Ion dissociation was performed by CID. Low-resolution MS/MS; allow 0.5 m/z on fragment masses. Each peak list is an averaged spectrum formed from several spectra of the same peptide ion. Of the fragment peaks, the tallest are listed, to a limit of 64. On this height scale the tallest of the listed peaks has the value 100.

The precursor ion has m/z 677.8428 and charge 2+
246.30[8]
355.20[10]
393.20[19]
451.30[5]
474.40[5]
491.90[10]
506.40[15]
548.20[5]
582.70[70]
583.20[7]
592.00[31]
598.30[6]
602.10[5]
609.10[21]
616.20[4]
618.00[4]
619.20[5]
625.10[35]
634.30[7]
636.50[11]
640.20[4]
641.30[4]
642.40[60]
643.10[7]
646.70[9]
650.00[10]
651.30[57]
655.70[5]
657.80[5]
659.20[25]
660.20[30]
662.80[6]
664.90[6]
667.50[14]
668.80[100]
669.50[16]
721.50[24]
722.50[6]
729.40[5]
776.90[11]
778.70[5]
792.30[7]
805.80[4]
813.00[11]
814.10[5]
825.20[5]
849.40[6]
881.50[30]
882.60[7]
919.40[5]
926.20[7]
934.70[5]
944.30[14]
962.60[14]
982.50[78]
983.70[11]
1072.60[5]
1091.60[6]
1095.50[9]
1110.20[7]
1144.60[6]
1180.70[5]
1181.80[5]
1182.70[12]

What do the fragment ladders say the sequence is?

Precursor (2+) at m/z 677.8428: neutral mass 1353.671 Da.

For the y series, read from the C-terminus and start from water plus a proton (19.018):
y2 246.30: +227.28 = a gap (could be A + R, or K/Q + V, or L/I + N, in either order)
y3 393.20: +146.90 = F
y4 506.40: +113.20 = L/I
y6 721.50: +215.10 = a gap (could be K/Q + S, or N + T, in either order)
y(n) 881.50: +160.00 = a gap (could be C + G, in either order)
y(n) 982.50: +101.00 = T
y(n) 1095.50: +113.00 = L/I
y(n) 1182.70: +87.20 = S
From the final y ion to the full peptide (MH+): 171.98 = a gap (could be A + T, or D + G, in either order)

b series, read from the N-terminus, beginning at a proton (1.007):
b(n) 474.40: +473.39 = a stretch of undetermined residues
b(n) 634.30: +159.90 = a gap (could be C + G, in either order)
b(n) 849.40: +215.10 = a gap (could be K/Q + S, or N + T, in either order)
b(n) 962.60: +113.20 = L/I
b(n) 1180.70: +218.10 = a gap (could be A + F, or A + M(+15.99), or C + D, or M + S, in either order)
From the end of the b ladder to the whole peptide (MH+, less water): 155.97 = R

The complement of y 246.30 lies 71.31 from b 1180.70: A

These steps get as far as <171.98>SLT<159.90><215.10>LFAR, leaving the gaps open. Each L may be isoleucine.

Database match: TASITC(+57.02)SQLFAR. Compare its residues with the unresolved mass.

TA accounts for the 171.98 gap (calc. 172.085).
C(+57.02) accounts for the 159.90 gap (calc. 160.031).
SQ accounts for the 215.10 gap (calc. 215.091).
The peptide's calculated mass is 1353.671 Da.

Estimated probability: 0.99
What each peak is:
  246.30 y2
  355.20 b4-H2O
  393.20 y3
  474.40 b5
  491.90 y8^2
  506.40 y4
  592.00 y10^2
  634.30 b6
  668.80 precursor-H2O^2
  721.50 y6
  722.50 y6 iso1
  849.40 b8
  881.50 y7
  882.60 y7 iso1
  962.60 b9
  982.50 y8
  1091.60 b10-H2O
  1095.50 y9
  1180.70 b11
  1182.70 y10